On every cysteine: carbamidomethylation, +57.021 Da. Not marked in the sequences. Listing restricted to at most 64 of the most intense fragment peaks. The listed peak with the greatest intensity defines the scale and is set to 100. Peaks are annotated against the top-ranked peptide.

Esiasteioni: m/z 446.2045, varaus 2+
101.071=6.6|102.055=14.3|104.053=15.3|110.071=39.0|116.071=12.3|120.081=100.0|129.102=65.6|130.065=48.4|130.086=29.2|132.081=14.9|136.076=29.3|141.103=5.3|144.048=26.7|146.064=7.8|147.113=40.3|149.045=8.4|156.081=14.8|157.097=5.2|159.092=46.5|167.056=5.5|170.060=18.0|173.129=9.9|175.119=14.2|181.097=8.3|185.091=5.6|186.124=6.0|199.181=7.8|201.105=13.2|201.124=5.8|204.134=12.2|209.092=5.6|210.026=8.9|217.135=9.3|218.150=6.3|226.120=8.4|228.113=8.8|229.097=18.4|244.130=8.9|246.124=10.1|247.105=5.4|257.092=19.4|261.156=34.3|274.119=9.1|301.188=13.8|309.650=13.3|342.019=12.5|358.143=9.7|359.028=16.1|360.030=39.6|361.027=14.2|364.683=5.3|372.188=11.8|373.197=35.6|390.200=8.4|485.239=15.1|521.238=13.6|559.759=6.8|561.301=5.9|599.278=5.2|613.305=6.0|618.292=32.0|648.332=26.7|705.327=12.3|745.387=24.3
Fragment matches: 147.113: y1, 261.156: y2, 390.200: y3, 521.238: y4, 618.292: y5, 309.650: y5²⁺, 705.327: y6, 274.119: b2, 129.102: y1-H2O, 130.086: y1-NH3, 244.130: y2-NH3, 372.188: y3-H2O, 246.124: a2, 358.143: internal PME, 102.055: immonium E, 104.053: immonium M, 159.092: immonium W
Likeliest peptide: WSPMENK [0.99]
Calculated monoisotopic mass: 890.3956 Da
Precursor mass error: -1.3 ppm
Backbone bonds with an ion: 6 of 6
Source protein: Actin-related protein 2/3 complex subunit (sop2, Q5S745)
Residues: 108-114
Organism: Bombyx mori
Measured neutral mass: 890.394 Da

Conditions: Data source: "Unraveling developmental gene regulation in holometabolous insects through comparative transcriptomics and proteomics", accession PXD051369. The sample was obtained from Bombyx mori. Sample details: material: whole animal; time: egg, freshly laid (white); stage: egg. The peptides come from proteins digested with trypsin. Instrument: Orbitrap Exploris 480 (fragmentation by HCD).